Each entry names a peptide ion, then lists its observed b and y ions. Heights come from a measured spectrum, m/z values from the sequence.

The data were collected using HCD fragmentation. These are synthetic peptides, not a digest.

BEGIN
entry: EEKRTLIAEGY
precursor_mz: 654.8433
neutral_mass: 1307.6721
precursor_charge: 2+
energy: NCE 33
mass | RA | ion
182.08 | 100 | y1
239.10 | 99 | y2
259.09 | 4 | b2
368.15 | 11 | y3
379.21 | 3 | b6 2+
435.76 | 4 | b7 2+
439.18 | 12 | y4
461.75 | 1 | y8 2+
471.27 | 8 | b8 2+
525.80 | 11 | y9 2+
535.80 | 17 | b9 2+
543.29 | 6 | b4
552.27 | 4 | y5
564.31 | 16 | b10 2+
590.32 | 5 | y10 2+
644.34 | 5 | b5
757.42 | 25 | b6
870.50 | 54 | b7
922.50 | 6 | y8
941.54 | 43 | b8
1050.59 | 6 | y9
1070.58 | 32 | b9
1127.61 | 16 | b10
END

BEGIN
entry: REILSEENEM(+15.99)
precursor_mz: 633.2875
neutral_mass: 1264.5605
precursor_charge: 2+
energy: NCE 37
mass | RA | ion
166.05 | 100 | y1
286.15 | 21 | b2
295.10 | 10 | y2
399.24 | 28 | b3
409.14 | 6 | y3
512.32 | 63 | b4
550.76 | 2 | b9 2+
599.35 | 31 | b5
728.39 | 65 | b6
857.44 | 68 | b7
971.48 | 56 | b8
1100.52 | 27 | b9
END

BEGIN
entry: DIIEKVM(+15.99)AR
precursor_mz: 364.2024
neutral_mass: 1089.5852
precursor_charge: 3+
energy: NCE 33
mass | RA | ion
175.12 | 100 | y1
229.12 | 7 | b2
246.16 | 13 | y2
310.68 | 43 | y5 2+
375.20 | 10 | y6 2+
393.19 | 21 | y3
431.74 | 10 | y7 2+
492.26 | 43 | y4
620.35 | 48 | y5
749.40 | 23 | y6
END

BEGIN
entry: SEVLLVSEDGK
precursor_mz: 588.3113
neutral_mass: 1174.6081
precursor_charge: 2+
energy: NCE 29
mass | RA | ion
204.13 | 11 | y2
217.08 | 100 | b2
316.15 | 74 | b3
319.16 | 12 | y3
374.20 | 1 | y7 2+
429.23 | 25 | b4
448.20 | 8 | y4
535.24 | 54 | y5
542.32 | 10 | b5
634.30 | 70 | y6
641.39 | 1 | b6
747.39 | 81 | y7
860.47 | 74 | y8
959.54 | 37 | y9
END

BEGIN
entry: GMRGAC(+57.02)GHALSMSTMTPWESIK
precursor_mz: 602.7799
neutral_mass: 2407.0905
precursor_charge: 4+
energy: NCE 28
mass | RA | ion
147.11 | 22 | y1
347.23 | 5 | y3
380.21 | 45 | y6 2+
430.73 | 16 | y7 2+
449.69 | 8 | b9 2+
476.27 | 14 | y4
506.23 | 11 | b10 2+
549.75 | 28 | b11 2+
550.57 | 14 | b16 3+
615.27 | 16 | b12 2+
658.79 | 16 | b13 2+
662.35 | 13 | y5
709.31 | 29 | b14 2+
759.40 | 100 | y6
774.83 | 16 | b15 2+
825.35 | 10 | b16 2+
860.45 | 26 | y7
991.49 | 6 | y8
END

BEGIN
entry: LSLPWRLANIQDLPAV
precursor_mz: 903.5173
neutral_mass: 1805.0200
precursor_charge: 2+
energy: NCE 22
mass | RA | ion
189.12 | 1 | y2
201.12 | 1 | b2
286.18 | 100 | y3
314.21 | 1 | b3
399.26 | 7 | y4
514.29 | 2 | y5
526.31 | 1 | b9 2+
582.85 | 1 | b10 2+
597.34 | 1 | b5
642.35 | 8 | y6
646.88 | 1 | b11 2+
704.39 | 21 | b12 2+
746.92 | 15 | y13 2+
753.44 | 2 | b6
755.43 | 2 | y7
760.93 | 16 | b13 2+
803.46 | 2 | y14 2+
809.46 | 4 | b14 2+
844.98 | 8 | b15 2+
846.98 | 1 | y15 2+
866.52 | 1 | b7
869.47 | 2 | y8
937.56 | 5 | b8
940.51 | 1 | y9
1051.60 | 3 | b9
1053.59 | 1 | y10
1164.69 | 9 | b10
1209.69 | 1 | y11
1292.75 | 4 | b11
1395.77 | 1 | y12
1407.77 | 5 | b12
1492.83 | 1 | y13
1520.86 | 42 | b13
END

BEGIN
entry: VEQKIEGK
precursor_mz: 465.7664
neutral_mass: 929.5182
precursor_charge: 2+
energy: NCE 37
mass | RA | ion
147.11 | 100 | y1
204.13 | 73 | y2
229.12 | 31 | b2
243.14 | 7 | b4 2+
333.18 | 28 | y3
357.18 | 7 | b3
446.26 | 40 | y4
574.36 | 35 | y5
702.41 | 10 | y6
831.46 | 26 | y7
END

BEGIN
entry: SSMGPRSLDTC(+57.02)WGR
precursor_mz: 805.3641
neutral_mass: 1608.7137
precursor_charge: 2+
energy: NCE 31
mass | RA | ion
175.07 | 3 | b2
175.12 | 15 | y1
232.14 | 6 | y2
363.13 | 2 | b4
418.22 | 5 | y3
516.74 | 2 | b10 2+
578.25 | 4 | y4
596.76 | 1 | b11 2+
616.29 | 8 | b6
624.30 | 4 | y10 2+
652.81 | 5 | y11 2+
679.30 | 100 | y5
703.32 | 2 | b7
718.33 | 5 | y12 2+
761.85 | 3 | y13 2+
794.33 | 11 | y6
816.40 | 4 | b8
907.41 | 7 | y7
931.43 | 80 | b9
994.44 | 14 | y8
1032.48 | 6 | b10
1192.51 | 12 | b11
1378.59 | 4 | b12
1435.61 | 7 | b13
END

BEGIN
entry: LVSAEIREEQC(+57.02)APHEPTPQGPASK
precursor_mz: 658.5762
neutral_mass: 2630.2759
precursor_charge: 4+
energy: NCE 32
mass | RA | ion
147.11 | 4 | y1
213.16 | 20 | b2
234.14 | 8 | y2
300.19 | 2 | b3
305.18 | 1 | y3
342.69 | 2 | y7 2+
402.23 | 5 | y4
441.74 | 1 | y9 2+
459.26 | 8 | y5
574.79 | 2 | y11 2+
587.31 | 1 | y6
623.31 | 10 | y12 2+
673.65 | 1 | y18 3+
684.37 | 13 | y7
711.34 | 6 | y19 3+
738.85 | 1 | y14 2+
754.36 | 5 | y20 3+
778.04 | 6 | y21 3+
785.42 | 2 | y8
802.88 | 1 | y15 2+
807.05 | 100 | y22 3+
840.07 | 14 | y23 3+
867.40 | 1 | y16 2+
882.47 | 26 | y9
1009.97 | 4 | y18 2+
1011.51 | 5 | y10
1148.57 | 2 | y11
1245.62 | 3 | y12
END

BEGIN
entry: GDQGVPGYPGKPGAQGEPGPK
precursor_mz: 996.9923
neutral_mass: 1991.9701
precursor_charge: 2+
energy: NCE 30
mass | RA | ion
173.06 | 1 | b2
244.17 | 3 | y2
301.11 | 4 | b3
301.19 | 2 | y3
358.14 | 24 | b4
398.24 | 28 | y4
457.20 | 18 | b5
554.26 | 1 | b6
584.30 | 3 | y6
610.33 | 14 | y13 2+
691.86 | 3 | y14 2+
712.36 | 2 | y7
720.37 | 1 | y15 2+
768.89 | 100 | y16 2+
774.34 | 19 | b8
783.40 | 1 | y8
818.43 | 3 | y17 2+
840.42 | 1 | y9
846.94 | 3 | y18 2+
910.97 | 6 | y19 2+
928.42 | 1 | b10
937.47 | 37 | y10
1056.51 | 1 | b11
1065.57 | 1 | y11
1122.59 | 3 | y12
1219.64 | 50 | y13
1382.71 | 2 | y14
1409.68 | 1 | b15
1439.73 | 3 | y15
1536.78 | 51 | y16
1595.74 | 4 | b17
END

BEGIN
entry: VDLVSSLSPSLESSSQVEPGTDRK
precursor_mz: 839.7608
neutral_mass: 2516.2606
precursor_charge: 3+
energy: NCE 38
mass | RA | ion
147.11 | 9 | y1
215.10 | 53 | b2
303.21 | 27 | y2
328.19 | 62 | b3
337.19 | 3 | y6 2+
515.27 | 3 | y9 2+
519.29 | 3 | y4
576.31 | 6 | y5
673.36 | 100 | y6
802.41 | 27 | y7
810.40 | 4 | y15 2+
858.92 | 14 | y16 2+
901.47 | 12 | y8
902.44 | 9 | y17 2+
1029.53 | 7 | y9
1116.56 | 11 | y10
1203.60 | 11 | y11
1290.63 | 26 | y12
1419.67 | 20 | y13
1532.76 | 5 | y14
1619.79 | 6 | y15
1716.84 | 14 | y16
END

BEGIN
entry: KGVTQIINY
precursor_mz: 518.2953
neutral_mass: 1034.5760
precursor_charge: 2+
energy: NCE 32
mass | RA | ion
182.08 | 39 | y1
186.12 | 1 | b2
257.65 | 3 | b5 2+
285.19 | 6 | b3
296.12 | 33 | y2
314.19 | 2 | b6 2+
370.74 | 1 | b7 2+
409.21 | 2 | y3
514.30 | 37 | b5
522.29 | 1 | y4
627.38 | 100 | b6
740.47 | 46 | b7
854.51 | 19 | b8
END